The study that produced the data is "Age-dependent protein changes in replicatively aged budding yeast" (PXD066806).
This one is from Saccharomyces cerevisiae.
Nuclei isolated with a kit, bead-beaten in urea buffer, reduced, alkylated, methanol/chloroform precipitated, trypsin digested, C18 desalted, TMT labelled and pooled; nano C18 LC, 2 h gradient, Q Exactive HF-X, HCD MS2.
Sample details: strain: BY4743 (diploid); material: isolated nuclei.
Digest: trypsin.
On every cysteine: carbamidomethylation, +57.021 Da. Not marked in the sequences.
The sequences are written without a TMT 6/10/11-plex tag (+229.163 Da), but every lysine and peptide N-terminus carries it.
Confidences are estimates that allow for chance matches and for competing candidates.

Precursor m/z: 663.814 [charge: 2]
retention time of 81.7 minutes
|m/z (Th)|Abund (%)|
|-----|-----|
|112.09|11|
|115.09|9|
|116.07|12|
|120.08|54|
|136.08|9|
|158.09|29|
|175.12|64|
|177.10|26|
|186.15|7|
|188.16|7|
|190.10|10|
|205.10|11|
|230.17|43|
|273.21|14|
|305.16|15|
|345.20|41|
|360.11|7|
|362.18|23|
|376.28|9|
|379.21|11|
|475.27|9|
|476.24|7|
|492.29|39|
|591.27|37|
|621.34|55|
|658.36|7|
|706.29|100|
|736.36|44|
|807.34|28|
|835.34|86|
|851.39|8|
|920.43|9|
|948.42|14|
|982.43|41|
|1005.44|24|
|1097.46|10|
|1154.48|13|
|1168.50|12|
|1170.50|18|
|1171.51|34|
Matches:
1. DMDDEIGFR (confident)
Elemental formula: C53[13C]4H88N13[15N]O20S
Calculated monoisotopic mass: 1325.6125 Da
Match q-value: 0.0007
Cleavage: one end was not made by the enzyme
Interpreted peaks:
immonium R-NH3: 112.09
immonium F: 120.08
y1-NH3: 158.09
y1: 175.12
int(GF-CO): 177.10
int(GF): 205.10
whole tag: 230.17
y2-NH3: 305.16
b1: 345.20
int(DDE): 360.11
y3-NH3: 362.18
y3: 379.21
y4-NH3: 475.27
b2: 476.24
y4: 492.29
b3: 591.27
y5: 621.34
b4: 706.29
y6: 736.36
a5: 807.34
b5: 835.34
y7: 851.39
a6: 920.43
b6: 948.42
y8: 982.43
b7: 1005.44